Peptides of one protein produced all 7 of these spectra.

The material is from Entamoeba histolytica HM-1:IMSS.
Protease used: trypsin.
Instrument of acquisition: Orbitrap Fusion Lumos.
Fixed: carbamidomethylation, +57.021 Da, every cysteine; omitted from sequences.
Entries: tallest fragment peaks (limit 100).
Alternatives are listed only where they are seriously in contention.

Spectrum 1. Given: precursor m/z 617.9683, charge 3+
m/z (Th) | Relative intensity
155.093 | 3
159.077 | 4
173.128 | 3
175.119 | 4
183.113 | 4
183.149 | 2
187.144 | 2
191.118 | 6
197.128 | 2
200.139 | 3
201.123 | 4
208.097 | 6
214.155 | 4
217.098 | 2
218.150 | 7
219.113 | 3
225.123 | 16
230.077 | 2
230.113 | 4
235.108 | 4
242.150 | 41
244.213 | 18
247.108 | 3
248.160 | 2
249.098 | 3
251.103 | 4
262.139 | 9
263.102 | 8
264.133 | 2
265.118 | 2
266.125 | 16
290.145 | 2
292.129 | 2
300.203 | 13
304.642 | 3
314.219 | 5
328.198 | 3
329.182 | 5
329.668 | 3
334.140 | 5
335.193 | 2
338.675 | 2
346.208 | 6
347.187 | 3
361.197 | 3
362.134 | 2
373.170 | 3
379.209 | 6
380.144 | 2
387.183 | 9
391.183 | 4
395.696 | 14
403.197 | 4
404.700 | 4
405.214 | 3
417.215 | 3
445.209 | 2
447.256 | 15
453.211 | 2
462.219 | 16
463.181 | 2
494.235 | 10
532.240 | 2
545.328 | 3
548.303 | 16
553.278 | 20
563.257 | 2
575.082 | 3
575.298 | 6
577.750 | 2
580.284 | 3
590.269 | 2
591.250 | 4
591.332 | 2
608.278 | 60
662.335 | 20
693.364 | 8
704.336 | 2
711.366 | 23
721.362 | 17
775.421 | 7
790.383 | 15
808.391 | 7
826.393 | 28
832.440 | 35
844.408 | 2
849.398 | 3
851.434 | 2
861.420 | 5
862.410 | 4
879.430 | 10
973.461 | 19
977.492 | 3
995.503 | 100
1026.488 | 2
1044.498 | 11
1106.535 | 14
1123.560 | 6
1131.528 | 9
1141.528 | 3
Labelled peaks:
mz,ion
218.150,y2
346.208,y3
447.256,y4
548.303,y5
711.366,y6
826.393,y7
973.461,y8
1044.498,y9
1131.528,y10
266.125,b2
379.209,b3
494.235,b4
608.278,b5
304.642,b5++
721.362,b6
808.391,b7
404.700,b7++
879.430,b8
1141.528,b10
200.139,y2-H2O
201.123,y2-NH3
328.198,y3-H2O
329.182,y3-NH3
849.398,y15-NH3++
249.098,b2-NH3
361.197,b3-H2O
590.269,b5-H2O
591.250,b5-NH3
704.336,b6-NH3
790.383,b7-H2O
395.696,b7-H2O++
861.420,b8-H2O
862.410,b8-NH3
580.284,a5
693.364,a6
851.434,a8
159.077,internal-SA
191.118,internal-AF-CO
219.113,internal-AF
230.077,internal-DN
230.113,internal-TQ
235.108,internal-FD-CO
247.108,internal-YT-H2O
263.102,internal-FD
265.118,internal-YT
334.140,internal-AFD
362.134,internal-DYT-H2O
380.144,internal-DYT
Top hit: HQLDNISAFDYTTQAK - very strong
Probably mixed in: IQYGLSIAEDK [z=2] - b2 242.150, y2 262.139, y3 391.183, b3 405.214, y4 462.219, y6 662.335, y7 775.421, y8 832.440, y9 995.503, y10 1123.560

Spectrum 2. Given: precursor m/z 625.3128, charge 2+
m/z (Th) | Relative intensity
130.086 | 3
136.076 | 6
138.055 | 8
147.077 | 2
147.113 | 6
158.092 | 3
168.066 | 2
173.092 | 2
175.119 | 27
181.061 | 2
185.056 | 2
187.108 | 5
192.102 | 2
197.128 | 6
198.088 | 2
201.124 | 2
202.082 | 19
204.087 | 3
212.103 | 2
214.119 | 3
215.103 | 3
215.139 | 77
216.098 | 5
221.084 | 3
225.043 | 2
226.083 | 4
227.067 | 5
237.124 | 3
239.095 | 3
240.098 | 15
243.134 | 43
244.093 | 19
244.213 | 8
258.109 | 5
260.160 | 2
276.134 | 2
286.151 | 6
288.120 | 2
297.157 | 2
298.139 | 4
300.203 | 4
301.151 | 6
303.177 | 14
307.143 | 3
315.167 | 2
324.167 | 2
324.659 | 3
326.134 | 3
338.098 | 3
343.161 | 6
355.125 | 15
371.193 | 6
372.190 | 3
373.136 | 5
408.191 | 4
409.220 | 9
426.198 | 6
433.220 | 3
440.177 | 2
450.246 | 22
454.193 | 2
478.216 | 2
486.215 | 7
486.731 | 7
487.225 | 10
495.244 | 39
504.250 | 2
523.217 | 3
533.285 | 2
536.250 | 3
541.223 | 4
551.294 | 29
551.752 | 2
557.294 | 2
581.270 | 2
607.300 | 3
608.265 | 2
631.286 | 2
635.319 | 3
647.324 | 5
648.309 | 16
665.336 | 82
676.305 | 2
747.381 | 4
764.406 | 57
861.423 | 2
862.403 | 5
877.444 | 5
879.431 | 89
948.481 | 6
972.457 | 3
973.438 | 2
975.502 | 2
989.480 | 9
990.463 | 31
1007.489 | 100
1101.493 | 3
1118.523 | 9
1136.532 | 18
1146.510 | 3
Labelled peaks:
mz,ion
175.119,y1
303.177,y2
450.246,y3
551.294,y4
665.336,y5
764.406,y6
879.431,y7
1007.489,y8
504.250,y8++
1136.532,y9
243.134,b2
371.193,b3
486.215,b4
158.092,y1-NH3
286.151,y2-NH3
433.220,y3-NH3
533.285,y4-H2O
647.324,y5-H2O
648.309,y5-NH3
324.167,y5-H2O++
324.659,y5-NH3++
747.381,y6-NH3
861.423,y7-H2O
862.403,y7-NH3
989.480,y8-H2O
990.463,y8-NH3
495.244,y8-H2O++
1118.523,y9-H2O
215.139,a2
187.108,internal-DV-CO
198.088,internal-NT-H2O
214.119,internal-VN
215.103,internal-DV
216.098,internal-NT
240.098,internal-EQ-H2O
244.093,internal-QD
258.109,internal-EQ
276.134,internal-FQ
297.157,internal-VNT-H2O
315.167,internal-VNT
343.161,internal-QDV
355.125,internal-EQD-H2O
373.136,internal-EQD
Top hit: LEQDVNTFQR - very strong

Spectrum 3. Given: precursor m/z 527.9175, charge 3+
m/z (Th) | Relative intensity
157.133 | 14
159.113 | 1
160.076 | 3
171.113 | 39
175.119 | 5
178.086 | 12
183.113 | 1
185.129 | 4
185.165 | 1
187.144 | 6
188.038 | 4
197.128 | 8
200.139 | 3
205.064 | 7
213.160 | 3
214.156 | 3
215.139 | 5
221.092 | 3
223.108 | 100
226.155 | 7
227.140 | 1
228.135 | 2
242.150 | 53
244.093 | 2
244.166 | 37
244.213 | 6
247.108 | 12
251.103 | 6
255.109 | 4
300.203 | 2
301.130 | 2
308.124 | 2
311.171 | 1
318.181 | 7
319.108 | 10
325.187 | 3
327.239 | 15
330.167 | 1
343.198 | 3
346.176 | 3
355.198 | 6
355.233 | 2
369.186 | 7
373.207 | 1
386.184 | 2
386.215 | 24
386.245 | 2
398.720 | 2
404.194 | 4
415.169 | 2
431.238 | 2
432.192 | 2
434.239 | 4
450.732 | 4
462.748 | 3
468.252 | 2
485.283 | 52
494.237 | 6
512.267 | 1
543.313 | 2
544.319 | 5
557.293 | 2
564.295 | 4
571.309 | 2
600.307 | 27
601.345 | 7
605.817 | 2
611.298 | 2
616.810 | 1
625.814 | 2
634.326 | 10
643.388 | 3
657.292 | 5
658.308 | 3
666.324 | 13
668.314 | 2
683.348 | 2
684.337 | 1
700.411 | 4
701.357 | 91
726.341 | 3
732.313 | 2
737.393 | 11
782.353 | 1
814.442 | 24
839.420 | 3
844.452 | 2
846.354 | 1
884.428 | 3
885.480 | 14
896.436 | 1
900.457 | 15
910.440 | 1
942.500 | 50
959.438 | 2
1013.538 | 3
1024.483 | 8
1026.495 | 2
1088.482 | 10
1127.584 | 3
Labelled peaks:
mz,ion
244.166,y2
373.207,y3
543.313,y5
737.393,y7
900.457,y8
450.732,y8++
1013.538,y9
1127.584,y10
564.295,y10++
666.324,y12++
251.103,b2
308.124,b3
226.155,y2-H2O
227.140,y2-NH3
355.198,y3-H2O
634.326,y12-CH4SO++
223.108,a2
228.135,internal-GGI
319.108,internal-GM(ox)N
415.169,internal-YHGG
432.192,internal-GM(ox)NI
Top hit: SYGM(ox)NIYHGGIEPK - very strong
Probably mixed in: IGAITDVPNR [z=2] - b2 171.113, y1 175.119, b3 242.150, b4 355.233, y3 386.215, y4 485.283, b6 571.309, y5 600.307, y6 701.357, y7 814.442, y8 885.480, y9 942.500

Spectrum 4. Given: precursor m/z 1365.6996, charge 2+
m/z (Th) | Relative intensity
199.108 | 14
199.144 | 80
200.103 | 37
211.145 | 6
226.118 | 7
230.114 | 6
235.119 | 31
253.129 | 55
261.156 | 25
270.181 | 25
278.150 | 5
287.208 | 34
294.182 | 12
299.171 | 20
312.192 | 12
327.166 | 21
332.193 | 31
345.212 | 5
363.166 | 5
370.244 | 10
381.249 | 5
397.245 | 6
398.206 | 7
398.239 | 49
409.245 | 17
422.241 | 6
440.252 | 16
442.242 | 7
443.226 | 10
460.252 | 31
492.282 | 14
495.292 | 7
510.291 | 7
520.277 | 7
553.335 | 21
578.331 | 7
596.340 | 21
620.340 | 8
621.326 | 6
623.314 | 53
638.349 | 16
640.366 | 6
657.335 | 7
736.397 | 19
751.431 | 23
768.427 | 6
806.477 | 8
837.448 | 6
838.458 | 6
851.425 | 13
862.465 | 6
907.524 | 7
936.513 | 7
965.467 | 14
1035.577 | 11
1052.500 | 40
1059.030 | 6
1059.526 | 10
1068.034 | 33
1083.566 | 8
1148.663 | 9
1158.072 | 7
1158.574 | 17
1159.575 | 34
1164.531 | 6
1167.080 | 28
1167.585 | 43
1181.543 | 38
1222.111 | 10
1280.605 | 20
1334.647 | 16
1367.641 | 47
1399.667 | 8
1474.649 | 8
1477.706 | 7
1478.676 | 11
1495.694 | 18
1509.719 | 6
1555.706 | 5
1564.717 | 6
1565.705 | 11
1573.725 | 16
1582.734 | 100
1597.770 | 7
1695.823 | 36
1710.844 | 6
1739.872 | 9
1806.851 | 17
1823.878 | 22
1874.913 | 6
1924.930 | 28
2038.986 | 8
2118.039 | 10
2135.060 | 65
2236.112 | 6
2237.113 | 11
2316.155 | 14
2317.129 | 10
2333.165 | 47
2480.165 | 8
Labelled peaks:
mz,ion
261.156,y2
332.193,y3
460.252,y4
623.314,y5
736.397,y6
851.425,y7
965.467,y8
1052.500,y9
1181.543,y10
1280.605,y11
1367.641,y12
1495.694,y13
1582.734,y14
1695.823,y15
1823.878,y16
1924.930,y17
2135.060,y19
1068.034,y19++
2236.112,y20
2333.165,y21
1167.080,y21++
199.144,b2
270.181,b3
398.239,b4
495.292,b5
596.340,b6
806.477,b8
907.524,b9
1035.577,b10
1148.663,b11
442.242,y4-H2O
443.226,y4-NH3
1478.676,y13-NH3
1564.717,y14-H2O
1565.705,y14-NH3
1806.851,y16-NH3
2118.039,y19-NH3
1059.030,y19-H2O++
1059.526,y19-NH3++
1158.072,y21-H2O++
1158.574,y21-NH3++
1222.111,y22-H2O++
578.331,b6-H2O
370.244,a4
199.108,internal-PT
200.103,internal-AQ
211.145,internal-PL
226.118,internal-QP
230.114,internal-TQ
294.182,internal-TPL-H2O
299.171,internal-VAQ
312.192,internal-TPL
327.166,internal-QPT
363.166,internal-YQA
398.206,internal-AQPT
409.245,internal-PTPL
440.252,internal-PLTQ
510.291,internal-PTPLT
553.335,internal-PLTQI
638.349,internal-PTPLTQ
640.366,internal-PLTQIS
1167.585,y21++ 13C
2237.113,y20 13C
Top hit: VVAQPTPLTQISQSVESNDIYQANK - very strong

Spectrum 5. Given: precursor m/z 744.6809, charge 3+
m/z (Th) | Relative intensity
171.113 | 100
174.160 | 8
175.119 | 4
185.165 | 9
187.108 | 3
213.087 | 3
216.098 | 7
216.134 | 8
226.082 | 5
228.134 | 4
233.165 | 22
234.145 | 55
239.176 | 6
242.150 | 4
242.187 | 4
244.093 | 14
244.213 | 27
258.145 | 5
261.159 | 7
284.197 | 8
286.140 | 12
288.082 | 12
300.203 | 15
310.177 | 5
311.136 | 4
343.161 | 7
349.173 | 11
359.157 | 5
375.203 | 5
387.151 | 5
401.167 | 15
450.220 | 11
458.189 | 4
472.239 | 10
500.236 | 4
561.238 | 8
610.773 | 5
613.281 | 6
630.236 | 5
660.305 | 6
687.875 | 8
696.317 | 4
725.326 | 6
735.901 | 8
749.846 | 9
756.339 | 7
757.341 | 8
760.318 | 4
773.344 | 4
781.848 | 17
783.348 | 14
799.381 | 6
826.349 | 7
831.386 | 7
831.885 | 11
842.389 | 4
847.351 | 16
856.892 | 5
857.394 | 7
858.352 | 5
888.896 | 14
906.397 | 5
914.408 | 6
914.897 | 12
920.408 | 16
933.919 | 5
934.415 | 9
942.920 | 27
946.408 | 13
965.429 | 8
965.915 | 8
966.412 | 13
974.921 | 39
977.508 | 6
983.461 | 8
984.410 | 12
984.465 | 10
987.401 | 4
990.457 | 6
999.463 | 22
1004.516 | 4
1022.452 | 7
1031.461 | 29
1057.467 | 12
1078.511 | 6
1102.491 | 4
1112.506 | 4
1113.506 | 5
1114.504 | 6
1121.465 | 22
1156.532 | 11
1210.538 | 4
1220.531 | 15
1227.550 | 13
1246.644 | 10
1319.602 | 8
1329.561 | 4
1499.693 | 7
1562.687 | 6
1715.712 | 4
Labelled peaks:
mz,ion
234.145,y2
349.173,y3
450.220,y4
613.281,y5
760.318,y6
847.351,y7
984.410,y8
1121.465,y9
561.238,y9++
1220.531,y10
610.773,y10++
1319.602,y11
660.305,y11++
1562.687,y13
781.848,y13++
831.386,y14++
888.896,y15++
946.408,y16++
974.921,y17++
1031.461,y18++
171.113,b2
284.197,b3
216.134,y2-H2O
696.317,y6-CH4SO
783.348,y7-CH4SO
920.408,y8-CH4SO
1057.467,y9-CH4SO
1156.532,y10-CH4SO
749.846,y13-CH4SO++
799.381,y14-CH4SO++
856.892,y15-CH4SO++
914.408,y16-CH4SO++
942.920,y17-CH4SO++
965.915,y17-H2O++
999.463,y18-CH4SO++
1022.452,y18-H2O++
933.919,b17-NH3++
216.098,internal-NE-CO
226.082,internal-NE-H2O
244.093,internal-NE
286.140,internal-LGD
288.082,internal-GDD
343.161,internal-VNE
387.151,internal-GDDV
401.167,internal-LGDD
458.189,internal-DVNE
831.885,y14++ 13C
857.394,y15-CH4SO++ 13C
934.415,b17-NH3++ 13C
966.412,y17-H2O++ 13C
Top hit: AVLGDDVNEVVHHSM(ox)YTDSK - very strong
Probably mixed in: FLNEGGITTDEYK [z=2] - b2 261.159, y2 310.177, b3 375.203, y6 756.339, y9 983.461, y10 1112.506

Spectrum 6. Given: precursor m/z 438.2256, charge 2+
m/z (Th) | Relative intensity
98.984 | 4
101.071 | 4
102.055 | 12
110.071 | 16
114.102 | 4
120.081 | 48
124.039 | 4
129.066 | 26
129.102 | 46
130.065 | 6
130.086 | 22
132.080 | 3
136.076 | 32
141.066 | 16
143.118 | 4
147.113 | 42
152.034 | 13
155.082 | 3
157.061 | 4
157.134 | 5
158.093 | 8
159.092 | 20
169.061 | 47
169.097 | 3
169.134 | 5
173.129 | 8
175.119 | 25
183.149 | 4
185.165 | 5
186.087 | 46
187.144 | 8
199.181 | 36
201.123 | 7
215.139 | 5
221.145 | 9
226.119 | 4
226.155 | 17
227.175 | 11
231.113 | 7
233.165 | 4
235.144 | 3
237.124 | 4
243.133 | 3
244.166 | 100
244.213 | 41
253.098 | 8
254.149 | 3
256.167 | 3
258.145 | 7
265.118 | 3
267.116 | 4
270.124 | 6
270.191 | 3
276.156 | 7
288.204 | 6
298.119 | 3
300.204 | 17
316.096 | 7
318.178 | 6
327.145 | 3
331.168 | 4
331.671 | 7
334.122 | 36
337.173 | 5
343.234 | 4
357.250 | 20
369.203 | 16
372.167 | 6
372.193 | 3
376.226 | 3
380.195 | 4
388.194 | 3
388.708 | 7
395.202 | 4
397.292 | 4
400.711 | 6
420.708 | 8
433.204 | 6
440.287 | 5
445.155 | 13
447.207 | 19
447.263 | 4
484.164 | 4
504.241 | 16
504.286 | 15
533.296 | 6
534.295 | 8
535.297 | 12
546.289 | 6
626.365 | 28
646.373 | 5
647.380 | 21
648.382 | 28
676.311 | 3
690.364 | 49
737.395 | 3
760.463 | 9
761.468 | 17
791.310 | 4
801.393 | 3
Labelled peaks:
mz,ion
147.113,y1
244.166,y2
357.250,y3
504.286,y4
690.364,y5
186.087,b2
372.167,b3
129.102,y1-H2O
130.086,y1-NH3
226.155,y2-H2O
440.287,y4-CH4SO
626.365,y5-CH4SO
337.173,y5-NH3++
801.393,y6-NH3
169.061,b2-NH3
158.093,a2
447.207,internal-WM(ox)I
101.071,immonium Q
159.092,immonium W
Top hit: GQWM(ox)IPK - very strong

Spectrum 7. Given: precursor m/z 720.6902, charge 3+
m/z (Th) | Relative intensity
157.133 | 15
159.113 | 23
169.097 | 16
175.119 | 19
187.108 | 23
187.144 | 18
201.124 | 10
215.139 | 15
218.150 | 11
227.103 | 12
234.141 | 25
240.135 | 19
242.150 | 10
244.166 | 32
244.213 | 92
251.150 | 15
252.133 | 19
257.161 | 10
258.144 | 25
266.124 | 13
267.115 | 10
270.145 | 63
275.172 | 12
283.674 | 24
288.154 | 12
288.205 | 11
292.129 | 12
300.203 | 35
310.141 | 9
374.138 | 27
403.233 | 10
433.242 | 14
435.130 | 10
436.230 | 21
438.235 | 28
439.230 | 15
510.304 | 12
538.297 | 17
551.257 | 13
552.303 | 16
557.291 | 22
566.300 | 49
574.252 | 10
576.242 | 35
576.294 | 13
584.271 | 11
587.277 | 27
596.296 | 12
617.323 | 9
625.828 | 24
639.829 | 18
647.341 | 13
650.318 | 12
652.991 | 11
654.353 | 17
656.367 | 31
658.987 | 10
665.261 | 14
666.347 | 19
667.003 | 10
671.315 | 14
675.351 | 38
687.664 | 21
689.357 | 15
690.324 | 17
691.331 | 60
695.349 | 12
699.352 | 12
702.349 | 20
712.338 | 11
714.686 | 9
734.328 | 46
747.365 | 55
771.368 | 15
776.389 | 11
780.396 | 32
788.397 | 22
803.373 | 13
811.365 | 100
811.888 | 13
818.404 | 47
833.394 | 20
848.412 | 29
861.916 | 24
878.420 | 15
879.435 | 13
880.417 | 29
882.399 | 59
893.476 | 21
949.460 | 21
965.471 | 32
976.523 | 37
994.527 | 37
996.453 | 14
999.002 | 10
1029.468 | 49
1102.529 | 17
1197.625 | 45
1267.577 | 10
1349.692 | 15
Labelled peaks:
mz,ion
275.172,y2
438.235,y3
811.365,y6
882.399,y7
1029.468,y8
1267.577,y10
811.888,y13++
880.417,y14++
687.664,y17+++
187.108,b2
288.154,b3
538.297,b5
666.347,b6
780.396,b7
893.476,b8
994.527,b9
566.300,b10++
639.829,b11++
1349.692,b12
675.351,b12++
788.397,b14++
861.916,b15++
257.161,y2-H2O
258.144,y2-NH3
747.365,y6-CH4SO
818.404,y7-CH4SO
965.471,y8-CH4SO
1102.529,y9-CH4SO
803.373,y13-NH3++
848.412,y14-CH4SO++
169.097,b2-H2O
270.145,b3-H2O
976.523,b9-H2O
557.291,b10-H2O++
159.113,a2
510.304,a5
699.352,precursor-CH4SO+++
714.686,precursor-H2O+++
374.138,internal-PEM(ox)
439.230,internal-STIH
665.261,internal-PEM(ox)YQ
Top hit: VSTIHQNITHFAPEM(ox)YQK - very strong

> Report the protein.
Filopodin, putative (EHI_080740, C4M9P2).

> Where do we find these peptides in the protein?
GQWMIPK (48-54), VSTIHQNITHFAPEMYQK (208-225), SYGMNIYHGGIEPK (260-273), VVAQPTPLTQISQSVESNDIYQANK (400-424), AVLGDDVNEVVHHSMYTDSK (796-815), LEQDVNTFQR (917-926), HQLDNISAFDYTTQAK (985-1000).

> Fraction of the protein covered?
8% coverage, from 110 of 1356 residues.